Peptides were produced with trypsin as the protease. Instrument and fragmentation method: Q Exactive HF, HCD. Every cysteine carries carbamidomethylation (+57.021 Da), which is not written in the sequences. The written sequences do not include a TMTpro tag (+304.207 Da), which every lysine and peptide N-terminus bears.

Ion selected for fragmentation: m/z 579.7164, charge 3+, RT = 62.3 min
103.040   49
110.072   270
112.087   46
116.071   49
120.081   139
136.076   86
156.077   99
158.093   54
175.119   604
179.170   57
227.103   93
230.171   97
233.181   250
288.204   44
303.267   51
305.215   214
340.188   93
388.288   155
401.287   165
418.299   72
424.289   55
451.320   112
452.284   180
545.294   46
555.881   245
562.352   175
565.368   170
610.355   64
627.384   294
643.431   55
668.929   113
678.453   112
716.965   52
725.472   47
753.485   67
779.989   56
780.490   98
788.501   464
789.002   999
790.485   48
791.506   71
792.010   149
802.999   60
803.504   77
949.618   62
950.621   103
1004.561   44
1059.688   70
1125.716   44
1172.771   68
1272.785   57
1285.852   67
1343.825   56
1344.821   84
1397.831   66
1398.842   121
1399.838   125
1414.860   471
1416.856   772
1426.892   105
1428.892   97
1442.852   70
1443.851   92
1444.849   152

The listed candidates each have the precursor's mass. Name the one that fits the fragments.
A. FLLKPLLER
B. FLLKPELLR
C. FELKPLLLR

It's B: FLLKPELLR. Matching b and y ions: 10 for A, 14 for B and 8 for C.

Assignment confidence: firm, 99%
Assignments:
112.087,imm(R-17)
120.081,imm(F)
158.093,y1-17
175.119,y1
288.204,y2
305.215,cleaved tag
340.188,PEL internal
401.287,y3
424.289,a1
452.284,b1
555.881,b4^2
565.368,b2
610.355,y5-17
627.384,y5
643.431,y8^2
668.929,b6^2
678.453,b3
716.965,b7-17^2
725.472,b7^2
1059.688,y6
1172.771,y7
1285.852,y8